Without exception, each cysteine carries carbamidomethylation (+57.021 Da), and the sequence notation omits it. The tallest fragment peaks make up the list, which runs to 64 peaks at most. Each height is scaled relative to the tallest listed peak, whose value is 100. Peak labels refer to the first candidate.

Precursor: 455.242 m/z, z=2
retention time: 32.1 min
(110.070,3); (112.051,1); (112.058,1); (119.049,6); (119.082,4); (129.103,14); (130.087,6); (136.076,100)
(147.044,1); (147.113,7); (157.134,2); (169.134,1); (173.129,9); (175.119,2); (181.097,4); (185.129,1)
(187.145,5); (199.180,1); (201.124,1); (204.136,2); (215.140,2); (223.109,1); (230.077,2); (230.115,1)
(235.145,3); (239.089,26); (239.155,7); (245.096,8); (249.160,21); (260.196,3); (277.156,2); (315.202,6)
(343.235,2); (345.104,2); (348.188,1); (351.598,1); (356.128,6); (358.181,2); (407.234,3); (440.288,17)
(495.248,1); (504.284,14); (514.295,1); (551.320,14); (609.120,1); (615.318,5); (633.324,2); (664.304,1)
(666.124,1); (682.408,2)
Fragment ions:
| m/z | ion |
|---|---|
| 147.11 | y1 |
| 260.20 | y2 |
| 407.23 | y3 |
| 504.28 | y4 |
| 633.32 | y5 |
| 277.16 | b2 |
| 129.10 | y1-H2O |
| 130.09 | y1-NH3 |
| 343.24 | y3-CH4SO |
| 440.29 | y4-CH4SO |
| 615.32 | y5-H2O |
| 249.16 | a2 |
| 245.10 | int(PM(+15.99)) |
| 358.18 | int(PM(+15.99)I) |
| 136.08 | Y immonium |
Best match: YLEPM(+15.99)IK, 0.99
Modified residues: oxidation on M5
Chemical formula: C42H68N8O12S
Theoretical neutral mass: 908.4677 Da
Matched intensity: 62%
Bonds covered: 5 of 6
Protein match: Phosphoglycerate kinase (pgk, S5ZMT7)
Observed mass: 908.469 Da
Order not shown by the fragments: Y1-L2

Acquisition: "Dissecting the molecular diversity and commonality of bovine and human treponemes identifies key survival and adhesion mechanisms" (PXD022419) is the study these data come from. Recorded for this sample: organism: Treponema pedis; material: cell pellet. The proteins underwent trypsin digestion. MS instrument: Q Exactive.